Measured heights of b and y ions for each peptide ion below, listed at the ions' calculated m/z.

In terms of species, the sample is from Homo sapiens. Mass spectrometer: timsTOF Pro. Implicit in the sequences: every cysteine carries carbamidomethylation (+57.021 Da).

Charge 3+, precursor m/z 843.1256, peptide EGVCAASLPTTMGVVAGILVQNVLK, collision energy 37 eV
mz:1153.730 ab:40 "y11+"
mz:1087.509 ab:14 "b11+"
mz:1054.662 ab:23 "y10+"
mz:983.625 ab:49 "y9+"
mz:813.519 ab:100 "y7+"
mz:788.361 ab:29 "b8+"
mz:700.435 ab:81 "y6+"
mz:588.245 ab:48 "b6+"
mz:473.308 ab:41 "y4+"

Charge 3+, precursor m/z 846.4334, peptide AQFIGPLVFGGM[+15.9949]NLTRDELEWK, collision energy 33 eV
mz:1169.599 ab:64 "y20++"
mz:1096.064 ab:38 "y19++"
mz:1039.522 ab:34 "y18++"
mz:1011.012 ab:5 "y17++"
mz:975.489 ab:79 "y7+"
mz:856.409 ab:50 "y14++"
mz:727.414 ab:30 "b7+"
mz:575.319 ab:100 "y4+"
mz:460.255 ab:52 "b4+"
mz:333.192 ab:72 "y2+"

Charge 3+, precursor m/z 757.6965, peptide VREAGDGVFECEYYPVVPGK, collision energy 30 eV
mz:1211.577 ab:27 "y10+"
mz:1008.456 ab:53 "y18++"
mz:985.951 ab:41 "b17++"
mz:943.935 ab:16 "y17++"
mz:936.417 ab:42 "b16++"
mz:931.463 ab:28 "b9+"
mz:922.503 ab:81 "y8+"
mz:886.883 ab:30 "b15++"
mz:838.357 ab:41 "b14++"
mz:784.395 ab:35 "b8+"
mz:759.440 ab:55 "y7+"
mz:756.825 ab:50 "b13++"
mz:685.326 ab:47 "b7+"
mz:628.305 ab:20 "b6+"
mz:596.377 ab:100 "y6+"
mz:530.757 ab:51 "b10++"
mz:499.324 ab:45 "y5+"
mz:466.235 ab:20 "b9++"
mz:400.255 ab:24 "y4+"
mz:301.187 ab:61 "y3+"
mz:204.134 ab:22 "y2+"

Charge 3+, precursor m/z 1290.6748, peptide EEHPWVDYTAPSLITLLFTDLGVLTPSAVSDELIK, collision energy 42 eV
mz:1541.879 ab:30 "y15+"
mz:1428.794 ab:15 "y14+"
mz:1406.726 ab:37 "b25++"
mz:1371.773 ab:34 "y13+"
mz:1356.202 ab:38 "b24++"
mz:1299.660 ab:37 "b23++"
mz:1272.705 ab:30 "y12+"
mz:1250.126 ab:18 "b22++"
mz:1228.527 ab:5 "b10+"
mz:1221.615 ab:50 "b21++"
mz:1165.073 ab:30 "b20++"
mz:1159.620 ab:51 "y11+"
mz:1157.490 ab:24 "b9+"
mz:1107.560 ab:33 "b19++"
mz:1058.573 ab:100 "y10+"
mz:1009.556 ab:32 "y19++"
mz:983.501 ab:73 "b17++"
mz:961.520 ab:19 "y9+"
mz:953.014 ab:45 "y18++"
mz:926.959 ab:21 "b16++"
mz:874.488 ab:48 "y8+"
mz:870.417 ab:50 "b15++"
mz:819.894 ab:71 "b14++"
mz:803.451 ab:12 "y7+"
mz:704.383 ab:61 "y6+"
mz:617.350 ab:30 "y5+"
mz:396.151 ab:42 "b3+"
mz:373.281 ab:48 "y3+"

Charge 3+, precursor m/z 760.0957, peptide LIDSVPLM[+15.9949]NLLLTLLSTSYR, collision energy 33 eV
mz:1338.770 ab:35 "b12+"
mz:1053.594 ab:41 "y9+"
mz:999.518 ab:66 "b9+"
mz:940.510 ab:61 "y8+"
mz:875.992 ab:100 "y15++"
mz:839.462 ab:37 "y7+"
mz:726.378 ab:66 "y6+"
mz:613.294 ab:78 "y5+"
mz:526.262 ab:76 "y4+"

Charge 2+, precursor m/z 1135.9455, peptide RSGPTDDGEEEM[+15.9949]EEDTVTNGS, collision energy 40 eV
mz:693.305 ab:100 "y7+"
mz:578.278 ab:93 "y6+"
mz:499.262 ab:64 "b5+"
mz:477.230 ab:100 "y5+"
mz:378.162 ab:22 "y4+"

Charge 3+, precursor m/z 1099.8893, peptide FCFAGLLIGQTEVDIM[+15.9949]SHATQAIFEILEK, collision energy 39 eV
mz:1386.728 ab:81 "y25++"
mz:1301.675 ab:48 "y23++"
mz:1262.699 ab:40 "y11+"
mz:1245.133 ab:100 "y22++"
mz:1208.613 ab:47 "b11+"
mz:1188.591 ab:58 "y21++"
mz:1160.080 ab:38 "y20++"
mz:979.507 ab:53 "b9+"
mz:922.486 ab:30 "b8+"
mz:809.401 ab:28 "b7+"
mz:778.435 ab:79 "y6+"
mz:696.317 ab:23 "b6+"
mz:583.233 ab:45 "b5+"
mz:526.212 ab:96 "b4+"
mz:455.175 ab:52 "b3+"
mz:389.239 ab:30 "y3+"
mz:308.106 ab:51 "b2+"

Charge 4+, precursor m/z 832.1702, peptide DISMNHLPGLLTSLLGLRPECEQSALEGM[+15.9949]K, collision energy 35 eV
mz:1078.535 ab:64 "b10+"
mz:1017.503 ab:78 "y18++"
mz:973.987 ab:66 "y17++"
mz:965.451 ab:43 "b9+"
mz:917.445 ab:67 "y16++"
mz:879.424 ab:51 "y8+"
mz:860.903 ab:51 "y15++"
mz:811.377 ab:31 "b7+"
mz:803.437 ab:78 "b15++"
mz:775.851 ab:81 "y13++"
mz:698.293 ab:37 "b6+"
mz:697.800 ab:36 "y12++"
mz:596.313 ab:22 "b11++"
mz:593.296 ab:48 "y5+"
mz:539.771 ab:62 "b10++"
mz:483.229 ab:55 "b9++"
mz:351.170 ab:20 "y3+"
mz:316.150 ab:100 "b3+"

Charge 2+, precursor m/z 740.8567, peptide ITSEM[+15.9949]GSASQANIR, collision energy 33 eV
mz:1266.574 ab:60 "y12+"
mz:1179.542 ab:97 "y11+"
mz:1050.500 ab:38 "y10+"
mz:903.464 ab:53 "y9+"
mz:880.372 ab:58 "b9+"
mz:846.443 ab:52 "y8+"
mz:793.340 ab:43 "b8+"
mz:759.411 ab:98 "y7+"
mz:722.303 ab:64 "b7+"
mz:688.374 ab:73 "y6+"
mz:635.271 ab:84 "b6+"
mz:601.342 ab:80 "y5+"
mz:473.283 ab:67 "y4+"
mz:431.214 ab:58 "b4+"
mz:402.246 ab:100 "y3+"